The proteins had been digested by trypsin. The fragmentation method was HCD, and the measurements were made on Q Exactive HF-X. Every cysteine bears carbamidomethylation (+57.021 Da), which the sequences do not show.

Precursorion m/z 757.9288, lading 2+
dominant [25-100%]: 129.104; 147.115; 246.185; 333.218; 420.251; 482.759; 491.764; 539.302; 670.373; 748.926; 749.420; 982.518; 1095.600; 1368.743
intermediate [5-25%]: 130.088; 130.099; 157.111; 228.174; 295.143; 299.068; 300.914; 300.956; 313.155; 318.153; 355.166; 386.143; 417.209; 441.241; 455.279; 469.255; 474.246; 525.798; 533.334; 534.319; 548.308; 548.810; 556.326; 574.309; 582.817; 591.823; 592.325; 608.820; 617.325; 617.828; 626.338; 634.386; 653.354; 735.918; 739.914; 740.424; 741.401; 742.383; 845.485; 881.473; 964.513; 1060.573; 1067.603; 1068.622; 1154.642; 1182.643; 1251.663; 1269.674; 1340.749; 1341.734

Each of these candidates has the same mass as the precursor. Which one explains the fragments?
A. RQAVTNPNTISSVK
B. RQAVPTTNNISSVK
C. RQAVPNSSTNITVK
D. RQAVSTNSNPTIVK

Candidate A: RQAVTNPNTISSVK. Series b and y, matched ions: 21 for A, 15 for B, 6 for C and 6 for D.

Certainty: secure
Matched peaks: y1-H2O = 129.104, y1-NH3 = 130.088, y1 = 147.115, y2-H2O = 228.174, y2 = 246.185, int TNP-H2O = 295.143, int TNP = 313.155, y3 = 333.218, y4 = 420.251, b8++ = 441.241, b4 = 455.279, b9-H2O++ = 482.759, b9++ = 491.764, y5 = 533.334, b5-NH3 = 539.302, b10++ = 548.308, b10++ isotope = 548.810, b5 = 556.326, b11-H2O++ = 582.817, b11++ = 591.823, b11++ isotope = 592.325, b12-H2O++ = 626.338, y6 = 634.386, b6 = 670.373, parent-H2O++ = 748.926, b7-H2O = 749.420, y8 = 845.485, b8 = 881.473, b9-H2O = 964.513, b9 = 982.518, y10 = 1060.573, b10 = 1095.600, a11 = 1154.642, b11 = 1182.643, b12-H2O = 1251.663, b12 = 1269.674, a13 = 1340.749, b13 = 1368.743